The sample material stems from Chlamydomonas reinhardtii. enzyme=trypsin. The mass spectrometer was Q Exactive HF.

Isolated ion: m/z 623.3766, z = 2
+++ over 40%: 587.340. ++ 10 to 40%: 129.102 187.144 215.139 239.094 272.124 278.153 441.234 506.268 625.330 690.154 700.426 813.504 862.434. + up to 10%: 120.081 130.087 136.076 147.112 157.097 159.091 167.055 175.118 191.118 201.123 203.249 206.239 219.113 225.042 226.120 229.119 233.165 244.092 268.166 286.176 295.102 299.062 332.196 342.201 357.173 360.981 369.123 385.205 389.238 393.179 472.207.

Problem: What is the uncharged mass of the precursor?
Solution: Multiplying (m/z − 1.00728) by 2 gives a neutral mass of 1244.739 Da.

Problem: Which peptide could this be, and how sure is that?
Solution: TLAFIIPTIEK
Certainty: firm

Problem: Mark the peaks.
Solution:
- immonium F, 120.081
- y1-H2O, 129.102
- y1-NH3, 130.087
- y1, 147.112
- a2, 187.144
- int. AF-CO, 191.118
- b2, 215.139
- int. AF, 219.113
- b3-H2O, 268.166
- b3, 286.176
- int. LAF, 332.196
- y6-NH3^2+, 342.201
- y3, 389.238
- int. PTIE, 441.234
- y5, 587.340
- y6, 700.426
- y7, 813.504

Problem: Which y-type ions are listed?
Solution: y1, y3, y5, y6 and y7.

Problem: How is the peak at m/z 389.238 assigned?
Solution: Ion y3 is the peak at m/z 389.238: the last 3 residues (IEK), charge 1+.

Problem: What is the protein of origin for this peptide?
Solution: ATP-dependent RNA helicase (CHLRE_16g662000v5, A0A2K3CTL9), residues 82 to 92.